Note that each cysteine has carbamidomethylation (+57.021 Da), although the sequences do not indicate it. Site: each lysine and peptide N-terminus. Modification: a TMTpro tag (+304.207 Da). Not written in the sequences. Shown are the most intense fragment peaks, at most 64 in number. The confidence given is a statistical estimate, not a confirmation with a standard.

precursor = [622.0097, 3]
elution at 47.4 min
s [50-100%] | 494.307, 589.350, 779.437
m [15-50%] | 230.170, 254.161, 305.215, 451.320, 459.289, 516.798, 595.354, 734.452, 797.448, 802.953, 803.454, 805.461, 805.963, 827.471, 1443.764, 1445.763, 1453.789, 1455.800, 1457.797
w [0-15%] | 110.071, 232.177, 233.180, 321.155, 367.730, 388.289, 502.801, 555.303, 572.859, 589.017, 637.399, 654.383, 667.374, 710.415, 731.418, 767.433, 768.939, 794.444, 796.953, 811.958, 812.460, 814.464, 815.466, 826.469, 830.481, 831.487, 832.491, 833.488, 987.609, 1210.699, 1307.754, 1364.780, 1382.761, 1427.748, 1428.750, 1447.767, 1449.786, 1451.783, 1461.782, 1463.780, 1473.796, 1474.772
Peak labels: 451.32 y_1 +K, 637.40 y_2 +W, 734.45 y_3 +P, 367.73 y_3(2+), 987.61 y_5 +PR, 494.31 y_5(2+), 459.29 b_2 +PG, 710.42 b_5 +PPG, 1210.70 y_8-H3PO4, 1307.75 y_9-H3PO4, 654.38 y_9-H3PO4(2+), 1364.78 y_10-H3PO4, 779.44 b_6-H3PO4, 516.80 b_8-H3PO4(2+), 589.35 parent-H3PO4(3+), 254.16 int(PR), 305.22 cleaved tag
ID: PGPPGS(+79.97)PRPWK (99%)
Share of listed intensity explained: 44%
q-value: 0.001
Protein's organism: Homo sapiens
Neutral mass: 1863.007 Da
Order not shown by the fragments: P1-G2, P3-G5, P7-R8

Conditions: The sample comes from Homo sapiens. Enzyme: trypsin. Instrument = Orbitrap Exploris 480; fragmentation = HCD.